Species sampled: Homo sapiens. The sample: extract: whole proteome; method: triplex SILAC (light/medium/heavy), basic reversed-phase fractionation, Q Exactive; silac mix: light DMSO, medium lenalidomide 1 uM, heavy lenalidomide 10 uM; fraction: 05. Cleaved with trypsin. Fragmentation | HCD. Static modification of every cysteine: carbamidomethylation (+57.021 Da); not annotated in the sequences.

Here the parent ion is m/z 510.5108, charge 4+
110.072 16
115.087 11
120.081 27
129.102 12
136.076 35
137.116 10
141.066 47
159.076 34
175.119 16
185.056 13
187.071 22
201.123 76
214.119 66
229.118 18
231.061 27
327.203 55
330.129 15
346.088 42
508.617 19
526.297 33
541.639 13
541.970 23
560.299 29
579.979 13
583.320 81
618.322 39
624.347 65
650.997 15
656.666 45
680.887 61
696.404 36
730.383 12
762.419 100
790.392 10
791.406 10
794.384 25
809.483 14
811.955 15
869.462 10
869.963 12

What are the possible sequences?
* ADDDVYIKGDRLENFLR - 99%

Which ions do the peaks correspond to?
{"Imm-F": 120.081, "Imm-Y": 136.076, "a2": 159.076, "y1": 175.119, "b2": 187.071, "int(DD)": 231.061, "int(DDV)": 330.129, "int(DDD)": 346.088, "y12^3": 508.617, "y13^3": 541.639, "y13^3 M+1": 541.970, "y9^2": 560.299, "y14^3": 579.979, "y15^3": 618.322, "y10^2": 624.347, "y16^3": 656.666, "y11^2": 680.887, "y12^2": 762.419, "y13^2": 811.955, "y14^2": 869.462, "y14^2 M+1": 869.963}